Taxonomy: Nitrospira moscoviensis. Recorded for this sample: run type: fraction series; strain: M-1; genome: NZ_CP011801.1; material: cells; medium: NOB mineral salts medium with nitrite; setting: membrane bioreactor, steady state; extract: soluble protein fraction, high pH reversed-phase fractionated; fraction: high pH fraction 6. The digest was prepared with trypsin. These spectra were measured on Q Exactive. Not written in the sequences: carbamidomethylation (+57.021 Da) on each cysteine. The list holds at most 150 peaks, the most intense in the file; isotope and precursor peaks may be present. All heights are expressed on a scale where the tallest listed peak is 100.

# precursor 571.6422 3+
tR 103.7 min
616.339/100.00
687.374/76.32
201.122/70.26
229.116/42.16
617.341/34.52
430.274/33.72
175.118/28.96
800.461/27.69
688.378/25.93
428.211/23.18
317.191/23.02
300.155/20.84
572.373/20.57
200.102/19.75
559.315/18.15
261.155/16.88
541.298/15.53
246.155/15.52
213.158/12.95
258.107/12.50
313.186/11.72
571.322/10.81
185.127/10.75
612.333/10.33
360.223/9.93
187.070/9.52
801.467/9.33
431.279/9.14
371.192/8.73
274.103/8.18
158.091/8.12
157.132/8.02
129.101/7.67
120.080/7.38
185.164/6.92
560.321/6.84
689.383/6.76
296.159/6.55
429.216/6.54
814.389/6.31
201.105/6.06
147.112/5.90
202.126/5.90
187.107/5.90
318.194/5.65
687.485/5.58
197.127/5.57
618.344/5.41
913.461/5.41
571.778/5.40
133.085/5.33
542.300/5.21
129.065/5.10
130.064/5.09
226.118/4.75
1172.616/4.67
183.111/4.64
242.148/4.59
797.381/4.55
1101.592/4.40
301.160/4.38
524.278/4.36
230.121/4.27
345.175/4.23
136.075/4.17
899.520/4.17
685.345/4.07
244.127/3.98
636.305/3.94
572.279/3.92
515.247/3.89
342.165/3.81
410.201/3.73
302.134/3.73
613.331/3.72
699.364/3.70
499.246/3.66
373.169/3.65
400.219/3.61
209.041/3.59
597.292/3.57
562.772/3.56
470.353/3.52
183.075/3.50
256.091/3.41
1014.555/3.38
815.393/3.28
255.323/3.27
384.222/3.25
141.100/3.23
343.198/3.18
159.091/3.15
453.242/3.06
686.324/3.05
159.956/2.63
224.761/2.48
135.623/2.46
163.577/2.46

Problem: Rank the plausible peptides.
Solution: DLAQIASDVLAGEIAAR (99%)

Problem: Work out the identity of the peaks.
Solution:
  175.12 y1
  246.16 y2
  317.19 y3
  430.27 y4
  559.32 y5
  616.34 y6
  687.37 y7
  800.46 y8
  899.52 y9
  1014.56 y10
  1101.59 y11
  1172.62 y12
  229.12 b2
  300.16 b3
  428.21 b4
  541.30 b5
  612.33 b6
  699.36 b7
  814.39 b8
  913.46 b9
  158.09 y1-17
  410.20 b4-18
  201.12 a2
  400.22 a4
  129.07 internal AG
  157.13 internal LA-28
  185.13 internal LA
  185.16 internal VL-28
  187.07 internal GE
  200.10 internal AQ
  213.16 internal VL
  242.15 internal QI
  256.09 internal ASD-18
  258.11 internal AGE
  274.10 internal ASD
  302.13 internal SDV
  313.19 internal LAQ
  371.19 internal LAGE
  373.17 internal ASDV
  384.22 internal AQIA
  201.11 internal AQ+i
  202.13 a2+i
  230.12 b2+i
  301.16 b3+i
  318.19 y3+i
  429.22 b4+i
  431.28 y4+i
  542.30 b5+i
  560.32 y5+i
  613.33 b6+i
  617.34 y6+i
  618.34 y6+2i
  688.38 y7+i
  689.38 y7+2i
  801.47 y8+i
  815.39 b8+i

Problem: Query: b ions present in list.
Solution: b2, b3, b4, b5, b6, b7, b8 and b9.

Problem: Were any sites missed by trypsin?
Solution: No.